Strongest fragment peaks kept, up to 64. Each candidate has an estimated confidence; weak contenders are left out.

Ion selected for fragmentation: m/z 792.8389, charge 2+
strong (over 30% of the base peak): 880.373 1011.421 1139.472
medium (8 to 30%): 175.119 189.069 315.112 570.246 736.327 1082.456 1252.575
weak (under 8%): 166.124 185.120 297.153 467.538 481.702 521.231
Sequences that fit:
#1 GMGSLGAMSGSQGSSDR [99%]
Modifications: none
Calculated mass: 1583.6668 Da
Backbone bonds with an ion: 9 of 16
Source protein: Inosine-5'-monophosphate dehydrogenase (guaB, Q9HXM5)
Neutral mass: 1583.663 Da
Residues whose order the peaks leave open: G1-M2, G3-S4, S9-G10, S11-Q12, G13-D16
Ions assigned:
| m/z | ion |
|---|---|
| 175.119 | y1+ |
| 521.231 | y5+ |
| 736.327 | y7+ |
| 880.373 | y9+ |
| 1011.421 | y10+ |
| 1082.456 | y11+ |
| 1139.472 | y12+ |
| 570.246 | y12++ |
| 1252.575 | y13+ |
| 189.069 | b2+ |
| 315.112 | b4-H2O+ |

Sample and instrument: The sample was taken from Pseudomonas aeruginosa PAO1. Conditions of this sample: material: cells; medium: M9 minimal medium; time: 16 h (mid-log phase). The proteins were cleaved with trypsin. MS used: Q Exactive.